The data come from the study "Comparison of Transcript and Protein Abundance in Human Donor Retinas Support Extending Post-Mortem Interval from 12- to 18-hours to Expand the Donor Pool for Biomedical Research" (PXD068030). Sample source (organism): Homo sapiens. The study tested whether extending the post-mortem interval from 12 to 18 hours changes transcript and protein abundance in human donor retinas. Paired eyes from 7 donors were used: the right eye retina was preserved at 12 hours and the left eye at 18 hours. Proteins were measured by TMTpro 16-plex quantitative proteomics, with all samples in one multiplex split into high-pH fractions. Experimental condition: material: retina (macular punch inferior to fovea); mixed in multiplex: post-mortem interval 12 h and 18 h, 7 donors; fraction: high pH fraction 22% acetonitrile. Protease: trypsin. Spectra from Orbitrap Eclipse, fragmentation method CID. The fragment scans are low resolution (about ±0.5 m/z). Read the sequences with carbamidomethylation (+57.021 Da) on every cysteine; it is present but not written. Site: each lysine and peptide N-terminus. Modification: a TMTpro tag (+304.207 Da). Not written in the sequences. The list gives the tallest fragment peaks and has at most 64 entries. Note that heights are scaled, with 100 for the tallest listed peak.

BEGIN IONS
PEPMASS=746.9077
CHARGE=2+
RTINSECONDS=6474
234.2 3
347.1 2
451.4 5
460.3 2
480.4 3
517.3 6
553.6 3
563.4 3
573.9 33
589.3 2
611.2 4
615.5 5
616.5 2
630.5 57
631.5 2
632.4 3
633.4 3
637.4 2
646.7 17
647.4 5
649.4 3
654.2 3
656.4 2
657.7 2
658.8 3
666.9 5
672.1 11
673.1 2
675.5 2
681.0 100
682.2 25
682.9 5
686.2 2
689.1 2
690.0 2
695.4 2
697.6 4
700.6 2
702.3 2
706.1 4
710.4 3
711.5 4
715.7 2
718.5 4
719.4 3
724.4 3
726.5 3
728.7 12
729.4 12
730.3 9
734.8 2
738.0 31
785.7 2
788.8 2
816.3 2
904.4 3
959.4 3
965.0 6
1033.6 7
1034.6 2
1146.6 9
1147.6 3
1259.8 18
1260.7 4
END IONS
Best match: LDELEELLTN
Assignment confidence: 90%
Monoisotopic mass: 1491.7993 Da
Precursor error: +1.0 ppm
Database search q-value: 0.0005
Taxon: Homo sapiens
Measured neutral mass: 1491.801 Da
Specificity: one end was not made by the enzyme
Stretches of unproven order: L1-L4, T9-N10
Identified fragments: 234.2 [y2], 460.3 [y4], 718.5 [y6], 904.4 [b5], 1033.6 [b6], 1146.6 [b7], 1259.8 [b8], 738.0 [precursor-18^2], 1034.6 [b6 M+1], 1147.6 [b7 M+1], 1260.7 [b8 M+1]